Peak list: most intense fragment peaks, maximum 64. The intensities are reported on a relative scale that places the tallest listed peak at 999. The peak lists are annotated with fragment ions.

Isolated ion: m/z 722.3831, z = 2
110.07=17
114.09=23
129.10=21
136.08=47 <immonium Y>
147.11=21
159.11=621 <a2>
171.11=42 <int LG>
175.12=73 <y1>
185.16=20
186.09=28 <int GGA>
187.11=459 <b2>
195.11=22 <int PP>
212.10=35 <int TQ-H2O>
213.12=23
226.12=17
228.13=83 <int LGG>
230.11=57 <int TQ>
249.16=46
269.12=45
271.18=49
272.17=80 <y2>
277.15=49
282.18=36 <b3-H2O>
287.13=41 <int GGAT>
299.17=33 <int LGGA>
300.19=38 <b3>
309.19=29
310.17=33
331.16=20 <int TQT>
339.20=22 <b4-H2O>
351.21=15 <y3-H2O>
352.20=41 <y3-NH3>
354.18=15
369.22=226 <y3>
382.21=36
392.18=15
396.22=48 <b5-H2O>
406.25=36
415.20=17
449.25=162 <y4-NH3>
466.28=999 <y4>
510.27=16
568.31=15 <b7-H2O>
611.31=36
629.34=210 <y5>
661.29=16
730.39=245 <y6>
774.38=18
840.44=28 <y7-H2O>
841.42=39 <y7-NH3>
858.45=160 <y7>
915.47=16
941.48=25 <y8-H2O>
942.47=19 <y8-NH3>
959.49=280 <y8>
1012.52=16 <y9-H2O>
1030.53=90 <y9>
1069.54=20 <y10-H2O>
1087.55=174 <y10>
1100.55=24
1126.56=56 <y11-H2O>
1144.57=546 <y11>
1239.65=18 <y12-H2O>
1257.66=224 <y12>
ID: SVLGGATQTYPPPR
Certainty: confident, 99%
Modifications: none
Intensity explained: 89%
Backbone bonds with an ion: 12 of 13
Observed mass: 1442.752 Da

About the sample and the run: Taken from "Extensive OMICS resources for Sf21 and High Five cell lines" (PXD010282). Species listed for the study: Spodoptera frugiperda and Trichoplusia ni. Sample conditions: strain: Sf21; material: cells; extract: tryptic peptides, high pH reversed-phase prefractionated; method: MaxQuant Andromeda peak list, HCD FTMS. Proteolysis was carried out with trypsin. These are deconvoluted peaks, so an ion of higher charge, the precursor included, can appear at its 1+ m/z.